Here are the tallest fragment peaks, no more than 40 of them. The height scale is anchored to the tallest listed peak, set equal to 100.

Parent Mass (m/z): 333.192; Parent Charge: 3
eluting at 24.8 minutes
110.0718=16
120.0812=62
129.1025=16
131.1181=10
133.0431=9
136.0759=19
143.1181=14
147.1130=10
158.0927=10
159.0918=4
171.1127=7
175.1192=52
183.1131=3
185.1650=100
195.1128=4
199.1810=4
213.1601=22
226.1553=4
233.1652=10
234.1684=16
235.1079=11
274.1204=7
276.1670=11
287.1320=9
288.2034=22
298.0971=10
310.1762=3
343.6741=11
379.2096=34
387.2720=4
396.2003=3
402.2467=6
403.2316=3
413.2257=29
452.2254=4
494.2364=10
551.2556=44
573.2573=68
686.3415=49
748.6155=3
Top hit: VLVLC(cam)HTR [99%]
Explained intensity: 55%
Bond coverage: 6 of 7
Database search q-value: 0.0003
Neutral mass: 996.554 Da
Labelled peaks: 175.1192 -> y1; 276.1670 -> y2; 413.2257 -> y3; 573.2573 -> y4; 287.1320 -> y4++; 686.3415 -> y5; 343.6741 -> y5++; 213.1601 -> b2; 158.0927 -> y1-NH3; 396.2003 -> y3-NH3; 185.1650 -> a2; 274.1204 -> LC(cam) internal; 298.0971 -> C(cam)H internal; 110.0718 -> immonium H; 133.0431 -> immonium C(cam)

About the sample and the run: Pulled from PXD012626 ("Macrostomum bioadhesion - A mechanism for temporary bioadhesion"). The sample was taken from Macrostomum lignano. The sample: strain: DV1; material: tail tissue; extract: deglycosylated. Proteins were proteolysed with trypsin. Fragmentation was carried out by HCD, with Q Exactive as the instrument.